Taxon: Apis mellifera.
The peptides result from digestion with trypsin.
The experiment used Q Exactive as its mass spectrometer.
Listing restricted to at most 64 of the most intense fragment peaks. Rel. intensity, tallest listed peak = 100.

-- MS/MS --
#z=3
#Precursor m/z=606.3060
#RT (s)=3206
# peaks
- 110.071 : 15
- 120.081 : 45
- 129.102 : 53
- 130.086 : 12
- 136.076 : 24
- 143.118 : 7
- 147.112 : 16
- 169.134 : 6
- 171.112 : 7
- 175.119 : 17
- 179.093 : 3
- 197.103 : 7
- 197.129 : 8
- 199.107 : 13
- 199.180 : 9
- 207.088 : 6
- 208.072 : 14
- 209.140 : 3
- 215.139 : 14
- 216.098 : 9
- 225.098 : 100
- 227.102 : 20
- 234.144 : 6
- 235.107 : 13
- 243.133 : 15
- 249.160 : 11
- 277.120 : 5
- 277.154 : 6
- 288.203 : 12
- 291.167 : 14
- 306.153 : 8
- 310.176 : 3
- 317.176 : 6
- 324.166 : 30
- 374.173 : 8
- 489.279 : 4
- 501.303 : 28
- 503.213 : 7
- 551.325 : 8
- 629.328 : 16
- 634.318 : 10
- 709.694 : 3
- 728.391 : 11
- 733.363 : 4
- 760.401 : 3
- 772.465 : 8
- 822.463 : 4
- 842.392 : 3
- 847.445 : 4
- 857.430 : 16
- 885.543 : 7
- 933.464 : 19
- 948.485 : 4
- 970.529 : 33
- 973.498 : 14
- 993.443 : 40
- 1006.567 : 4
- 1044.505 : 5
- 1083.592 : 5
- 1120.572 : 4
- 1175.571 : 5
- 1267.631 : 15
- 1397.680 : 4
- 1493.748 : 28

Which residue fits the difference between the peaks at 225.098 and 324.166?
Between the peaks lies a gap of 99.068, matching valine (V), for which the residue mass is 99.068.

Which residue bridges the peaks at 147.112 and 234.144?
The residue matching the gap of 87.032 is serine (S), residue mass 87.032.

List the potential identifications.
1. SHVPEFFSNRDPLGSK [confident]

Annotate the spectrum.
110.071 Imm-H, 120.081 Imm-F, 129.102 y1-H2O+, 130.086 y1-NH3+, 143.118 internal-LG-CO, 147.112 y1+, 169.134 internal-VP-CO, 171.112 internal-LG, 197.103 a2+, 197.129 internal-VP, 199.107 internal-PE-CO, 207.088 b2-H2O+, 225.098 b2+, 227.102 internal-PE, 234.144 y2+, 235.107 internal-FS, 277.120 internal-EF, 291.167 y3+, 306.153 b3-H2O+, 324.166 b3+, 374.173 internal-PEF, 501.303 y5+, 634.318 y11++, 973.498 y9+, 1120.572 y10+, 1267.631 y11+, 1493.748 y13+

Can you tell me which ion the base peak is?
m/z 225.098 is assigned as b2+, that is, the first 2 residues (SH), charge 1+.